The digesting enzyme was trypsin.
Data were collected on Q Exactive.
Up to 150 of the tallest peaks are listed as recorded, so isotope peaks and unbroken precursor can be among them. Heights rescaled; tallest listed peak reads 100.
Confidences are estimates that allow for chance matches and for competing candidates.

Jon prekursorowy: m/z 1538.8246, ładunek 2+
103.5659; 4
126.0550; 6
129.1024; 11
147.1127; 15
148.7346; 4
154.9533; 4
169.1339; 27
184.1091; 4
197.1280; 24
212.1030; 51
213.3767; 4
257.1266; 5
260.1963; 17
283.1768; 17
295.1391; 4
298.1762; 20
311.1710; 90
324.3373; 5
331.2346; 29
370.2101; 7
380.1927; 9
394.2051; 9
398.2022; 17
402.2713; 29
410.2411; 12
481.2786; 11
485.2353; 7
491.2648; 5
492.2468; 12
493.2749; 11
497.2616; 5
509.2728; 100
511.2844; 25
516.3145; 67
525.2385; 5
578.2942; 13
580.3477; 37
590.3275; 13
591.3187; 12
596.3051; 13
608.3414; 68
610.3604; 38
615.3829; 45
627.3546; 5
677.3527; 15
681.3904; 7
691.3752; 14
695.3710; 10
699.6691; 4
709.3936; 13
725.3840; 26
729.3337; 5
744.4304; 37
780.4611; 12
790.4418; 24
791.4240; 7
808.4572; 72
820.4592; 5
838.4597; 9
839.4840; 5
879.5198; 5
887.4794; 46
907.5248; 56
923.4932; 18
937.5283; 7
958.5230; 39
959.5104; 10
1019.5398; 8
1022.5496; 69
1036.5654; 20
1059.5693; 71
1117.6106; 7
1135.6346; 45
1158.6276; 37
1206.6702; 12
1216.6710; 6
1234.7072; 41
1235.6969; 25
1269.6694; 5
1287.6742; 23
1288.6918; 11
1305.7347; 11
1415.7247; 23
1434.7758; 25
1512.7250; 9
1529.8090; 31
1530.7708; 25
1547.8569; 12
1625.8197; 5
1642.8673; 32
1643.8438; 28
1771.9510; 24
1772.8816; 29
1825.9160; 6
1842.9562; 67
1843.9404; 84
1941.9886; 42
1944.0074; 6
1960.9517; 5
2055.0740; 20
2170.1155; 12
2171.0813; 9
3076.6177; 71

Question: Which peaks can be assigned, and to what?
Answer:
mz,ion
129.1024,y1-H2O
147.1127,y1
169.1339,a2
184.1091,internal PN-CO
197.1280,b2
212.1030,internal PN
257.1266,internal NAA
260.1963,y2
298.1762,b3
311.1710,internal PNV
331.2346,y3
370.2101,internal NAAL
398.2022,internal PNVS
402.2713,y4
481.2786,a5
485.2353,internal ELNQ
491.2648,b5-H2O
492.2468,b5-NH3
509.2728,b5
511.2844,internal PNVSL
516.3145,y5
580.3477,a6
590.3275,b6-H2O
591.3187,b6-NH3
596.3051,internal PTPNVS
608.3414,b6
615.3829,y6
677.3527,b7-H2O
695.3710,b7
744.4304,y7
780.4611,a8
790.4418,b8-H2O
791.4240,b8-NH3
808.4572,b8
887.4794,y8
907.5248,b9
958.5230,y9
1019.5398,y19-NH3++
1022.5496,b10
1059.5693,y10
1117.6106,b11-H2O
1135.6346,b11
1158.6276,y11
1234.7072,b12
1269.6694,y12-H2O
1287.6742,y12
1305.7347,b13
1415.7247,y13
1434.7758,b14
1547.8569,b15
1625.8197,y15-NH3
1642.8673,y15
1771.9510,b17-H2O
1825.9160,y17-NH3
1842.9562,y17
1941.9886,y18
2055.0740,y19
2170.1155,y20

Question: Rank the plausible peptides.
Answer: VPTPNVSLVDLVAELNQEVTAE(+14.02)EVNAALK (0.85)

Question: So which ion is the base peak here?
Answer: m/z 509.2728 is due to b5, that is, the first 5 residues (VPTPN), charge 1+.

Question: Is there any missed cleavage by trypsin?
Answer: None.

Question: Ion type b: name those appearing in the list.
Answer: b2, b3, b5, b6, b7, b8, b9, b10, b11, b12, b13, b14 and b15.

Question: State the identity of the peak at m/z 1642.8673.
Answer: m/z 1642.8673 is due to y15, that is, the last 15 residues (LNQEVTAEEVNAALK), charge 1+.